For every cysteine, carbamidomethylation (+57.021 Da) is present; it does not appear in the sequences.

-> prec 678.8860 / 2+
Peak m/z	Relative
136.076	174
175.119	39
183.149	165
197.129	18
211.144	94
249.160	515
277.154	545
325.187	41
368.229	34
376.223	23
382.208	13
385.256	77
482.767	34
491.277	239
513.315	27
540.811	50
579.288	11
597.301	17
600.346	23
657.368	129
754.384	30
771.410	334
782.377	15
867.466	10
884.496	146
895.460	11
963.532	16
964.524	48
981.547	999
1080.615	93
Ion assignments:
m/z 175.119: y1
m/z 385.256: y3
m/z 513.315: y4
m/z 600.346: y5
m/z 657.368: y6
m/z 771.410: y7
m/z 884.496: y8
m/z 981.547: y9
m/z 491.277: y9 2+
m/z 1080.615: y10
m/z 540.811: y10 2+
m/z 277.154: b2
m/z 376.223: b3
m/z 368.229: y3-NH3
m/z 754.384: y7-NH3
m/z 867.466: y8-NH3
m/z 963.532: y9-H2O
m/z 964.524: y9-NH3
m/z 482.767: y9-NH3 2+
m/z 249.160: a2
m/z 183.149: internal PL-CO
m/z 197.129: internal VP
m/z 211.144: internal PL
m/z 325.187: internal PLN
m/z 382.208: internal PLNG
m/z 597.301: internal PLNGSQ
m/z 136.076: immonium Y
Best candidate: LYVPLNGSQPIR (confidence 99%)
Elemental formula: C62H101N17O17
Theoretical neutral mass: 1355.7561 Da
Mass error: +1.0 ppm
Protein's organism: Homo sapiens
Observed mass: 1355.757 Da
Residues whose order the peaks leave open: L1-Y2, P10-I11

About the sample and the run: Sample source (organism): Homo sapiens. Ion dissociation was performed by HCD.